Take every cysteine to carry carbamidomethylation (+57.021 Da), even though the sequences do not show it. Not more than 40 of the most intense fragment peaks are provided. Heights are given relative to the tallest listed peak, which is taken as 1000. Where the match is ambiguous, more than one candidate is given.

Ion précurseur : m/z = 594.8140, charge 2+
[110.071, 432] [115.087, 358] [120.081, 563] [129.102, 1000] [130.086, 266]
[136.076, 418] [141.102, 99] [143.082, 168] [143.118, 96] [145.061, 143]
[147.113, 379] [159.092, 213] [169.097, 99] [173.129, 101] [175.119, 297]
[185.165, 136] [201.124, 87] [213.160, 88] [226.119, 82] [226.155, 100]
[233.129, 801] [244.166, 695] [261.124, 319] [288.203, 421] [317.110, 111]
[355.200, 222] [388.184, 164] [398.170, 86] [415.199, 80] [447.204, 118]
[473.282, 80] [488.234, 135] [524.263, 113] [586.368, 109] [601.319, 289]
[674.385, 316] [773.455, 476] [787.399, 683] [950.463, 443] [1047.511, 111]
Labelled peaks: 175.119 is y1 +R | 288.203 is y2 +L | 674.385 is y6 | 773.455 is y7 +V | 145.061 is b2 +SG | 317.110 is b4 +DG | 398.170 is b5-H2O
Putative peptide: SGDGVVTLGDLR
Confidence: 99%
Could also be: none close
Chemical formula: C49H85N15O19
Calculated monoisotopic mass: 1187.6146 Da
Mass error: -1.0 ppm
Bond coverage: 6 of 11
Taxon: Oryctolagus cuniculus
Residues the ladder does not order: S1-G2, D3-G4, T7-D10
Probably mixed in: AAPYWLDEPK, 2+, precursor 595.30. Ions: 143.082 is b2 | 147.113 is y1 | 244.166 is y2 | 488.234 is y4 | 601.319 is y5 | 787.399 is y6 | 950.463 is y7 | 1047.511 is y8

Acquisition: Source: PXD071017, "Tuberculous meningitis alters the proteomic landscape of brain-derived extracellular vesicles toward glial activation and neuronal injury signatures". Species: Oryctolagus cuniculus. Conditions of this sample: material: brain-derived extracellular vesicles. The protease used was trypsin. Measured on Orbitrap Exploris 240.